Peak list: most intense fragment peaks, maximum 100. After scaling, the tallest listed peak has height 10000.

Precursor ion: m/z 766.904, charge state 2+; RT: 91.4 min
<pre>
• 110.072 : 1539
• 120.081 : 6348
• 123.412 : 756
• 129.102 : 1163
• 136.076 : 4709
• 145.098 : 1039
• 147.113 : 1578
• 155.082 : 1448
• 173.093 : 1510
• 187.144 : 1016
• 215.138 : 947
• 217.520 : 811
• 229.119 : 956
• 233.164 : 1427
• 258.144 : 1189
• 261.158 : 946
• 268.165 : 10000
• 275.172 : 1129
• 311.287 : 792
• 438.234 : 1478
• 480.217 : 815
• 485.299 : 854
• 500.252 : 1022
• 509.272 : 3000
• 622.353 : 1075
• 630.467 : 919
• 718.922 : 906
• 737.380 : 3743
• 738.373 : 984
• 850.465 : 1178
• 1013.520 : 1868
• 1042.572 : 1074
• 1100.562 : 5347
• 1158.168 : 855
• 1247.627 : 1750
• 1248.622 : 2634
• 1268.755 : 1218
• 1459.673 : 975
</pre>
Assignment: ATLFSYLDLAYQK, secure, 99%
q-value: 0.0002
Peak identities:
m/z 147.113: y1
m/z 275.172: y2
m/z 438.234: y3
m/z 509.272: y4
m/z 622.353: y5
m/z 737.380: y6
m/z 850.465: y7
m/z 1013.520: y8
m/z 1100.562: y9
m/z 1247.627: y10
m/z 173.093: b2
m/z 129.102: y1-H2O
m/z 258.144: y2-NH3
m/z 155.082: b2-H2O
m/z 268.165: b3-H2O
m/z 145.098: a2
m/z 187.144: int TL-CO
m/z 215.138: int TL
m/z 229.119: int LD
m/z 233.164: int LF-CO
m/z 261.158: int LF
m/z 120.081: immonium F
m/z 136.076: immonium Y
m/z 738.373: y6 M+1
m/z 1248.622: y10 M+1

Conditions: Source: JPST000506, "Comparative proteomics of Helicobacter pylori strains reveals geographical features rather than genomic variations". Sample conditions: organism: Helicobacter pylori. The digest was prepared with trypsin.